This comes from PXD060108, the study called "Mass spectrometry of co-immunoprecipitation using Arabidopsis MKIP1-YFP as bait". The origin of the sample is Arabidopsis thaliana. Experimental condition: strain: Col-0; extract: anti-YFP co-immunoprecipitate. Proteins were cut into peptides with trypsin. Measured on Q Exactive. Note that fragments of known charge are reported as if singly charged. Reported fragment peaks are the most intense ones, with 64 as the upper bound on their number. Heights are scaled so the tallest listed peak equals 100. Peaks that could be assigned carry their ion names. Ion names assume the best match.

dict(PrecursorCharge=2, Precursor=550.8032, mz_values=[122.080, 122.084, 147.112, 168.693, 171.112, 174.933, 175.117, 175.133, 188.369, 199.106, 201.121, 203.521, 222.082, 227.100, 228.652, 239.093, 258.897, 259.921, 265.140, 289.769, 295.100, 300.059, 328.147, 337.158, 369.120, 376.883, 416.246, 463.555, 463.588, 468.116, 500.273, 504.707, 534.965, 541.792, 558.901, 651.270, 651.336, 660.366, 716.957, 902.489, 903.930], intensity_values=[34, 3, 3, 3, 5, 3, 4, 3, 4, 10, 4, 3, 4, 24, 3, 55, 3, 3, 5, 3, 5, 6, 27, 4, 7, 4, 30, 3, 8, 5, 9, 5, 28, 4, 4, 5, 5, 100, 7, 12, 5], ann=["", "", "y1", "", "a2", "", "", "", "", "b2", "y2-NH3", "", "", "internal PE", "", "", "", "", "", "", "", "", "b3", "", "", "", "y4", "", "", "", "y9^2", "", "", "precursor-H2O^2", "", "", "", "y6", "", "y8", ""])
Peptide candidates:
* TPEIPFPTAK, probability 0.99
Modified residues: none
Chemical formula: C52H81N11O15
Mass error: +0.4 ppm
Cleavages seen: 6 of 9
Order not fixed by the main ion series: P5-F6, P7-A9